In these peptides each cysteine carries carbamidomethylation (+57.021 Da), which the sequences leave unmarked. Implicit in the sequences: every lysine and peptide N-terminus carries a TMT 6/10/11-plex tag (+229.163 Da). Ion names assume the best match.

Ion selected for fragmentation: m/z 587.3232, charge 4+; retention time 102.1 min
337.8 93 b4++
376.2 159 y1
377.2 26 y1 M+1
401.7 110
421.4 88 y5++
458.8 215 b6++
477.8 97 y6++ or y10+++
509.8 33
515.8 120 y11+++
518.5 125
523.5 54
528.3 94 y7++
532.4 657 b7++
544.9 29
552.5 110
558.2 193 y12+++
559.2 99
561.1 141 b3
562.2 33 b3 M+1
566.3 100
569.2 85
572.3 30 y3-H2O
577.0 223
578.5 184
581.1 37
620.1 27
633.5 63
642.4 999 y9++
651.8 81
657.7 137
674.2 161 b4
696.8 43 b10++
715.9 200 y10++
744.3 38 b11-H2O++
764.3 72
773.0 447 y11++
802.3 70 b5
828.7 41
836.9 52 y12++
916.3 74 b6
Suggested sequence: SDEIQNFIDTLNHTLK
Est. probability: 0.99
Modified residues: only the fixed ones | Chemical formula: C98[13C]8H170N24[15N]2O33 | Intensity explained: 71% | Bond coverage: 9 of 15 | Observed mass: 2345.264 Da

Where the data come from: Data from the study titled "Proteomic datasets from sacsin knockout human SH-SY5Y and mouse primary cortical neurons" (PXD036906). The sample was taken from Mus musculus. Protease: trypsin. Peptides were fragmented with CID. Fragment tolerance: 0.5 m/z.